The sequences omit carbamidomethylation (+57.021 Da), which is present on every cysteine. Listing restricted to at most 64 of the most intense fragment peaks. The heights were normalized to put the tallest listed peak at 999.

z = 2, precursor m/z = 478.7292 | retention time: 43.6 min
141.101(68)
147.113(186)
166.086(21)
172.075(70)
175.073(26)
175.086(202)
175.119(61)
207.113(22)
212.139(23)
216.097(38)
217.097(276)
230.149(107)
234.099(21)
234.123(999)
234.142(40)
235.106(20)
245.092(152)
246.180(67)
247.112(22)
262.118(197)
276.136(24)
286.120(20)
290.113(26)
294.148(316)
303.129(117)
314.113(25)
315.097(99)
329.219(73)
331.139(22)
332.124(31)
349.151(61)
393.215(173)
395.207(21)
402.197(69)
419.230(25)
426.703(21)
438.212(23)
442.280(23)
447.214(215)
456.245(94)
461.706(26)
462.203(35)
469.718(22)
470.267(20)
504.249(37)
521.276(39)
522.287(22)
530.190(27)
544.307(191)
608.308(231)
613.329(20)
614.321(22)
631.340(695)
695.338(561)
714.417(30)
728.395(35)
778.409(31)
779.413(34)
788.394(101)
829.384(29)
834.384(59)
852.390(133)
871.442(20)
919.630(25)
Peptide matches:
1. NFSSQVM(+15.99)K	firm, 99%
Formula: C40H65N11O14S; Theoretical neutral mass: 955.4433 Da; Error: +0.6 ppm; Cleavages seen: 6 of 7; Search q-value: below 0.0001; Protein match: Small ribosomal subunit protein bS20 (rpsT, Q6MMZ9); Location: 53-60; Species: Bdellovibrio bacteriovorus; Neutral mass: 955.444 Da
Peak assignments: 147.113 is y_1; 294.148 is y_2; 393.215 is y_3; 521.276 is y_4; 608.308 is y_5; 695.338 is y_6; 262.118 is b_2; 349.151 is b_3; 230.149 is y_2-CH4SO; 276.136 is y_2-H2O; 329.219 is y_3-CH4SO; 504.249 is y_4-NH3; 544.307 is y_5-CH4SO; 631.340 is y_6-CH4SO; 778.409 is y_7-CH4SO; 245.092 is b_2-NH3; 331.139 is b_3-H2O; 332.124 is b_3-NH3; 234.123 is a_2; 469.718 is precursor-H2O++; 175.073 is internal SS; 207.113 is internal FS-CO; 216.097 is internal SQ; 217.097 is internal FS-H2O; 235.106 is internal FS; 247.112 is internal VM(+15.99); 303.129 is internal SSQ; 402.197 is internal SSQV; 462.203 is internal SQVM(+15.99)

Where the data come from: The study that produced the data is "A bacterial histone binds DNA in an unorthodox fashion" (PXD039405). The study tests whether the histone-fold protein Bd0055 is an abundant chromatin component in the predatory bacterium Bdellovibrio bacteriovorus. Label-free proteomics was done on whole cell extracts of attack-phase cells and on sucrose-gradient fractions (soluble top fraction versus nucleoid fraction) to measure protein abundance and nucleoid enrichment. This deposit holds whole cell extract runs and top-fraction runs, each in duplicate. Experimental condition: organism: Bdellovibrio bacteriovorus; material: cells; extract: whole cell extract; method: Q Exactive, HCD, 120 min gradient. Enzymatic digestion was performed using trypsin. Peptide fragmentation: HCD.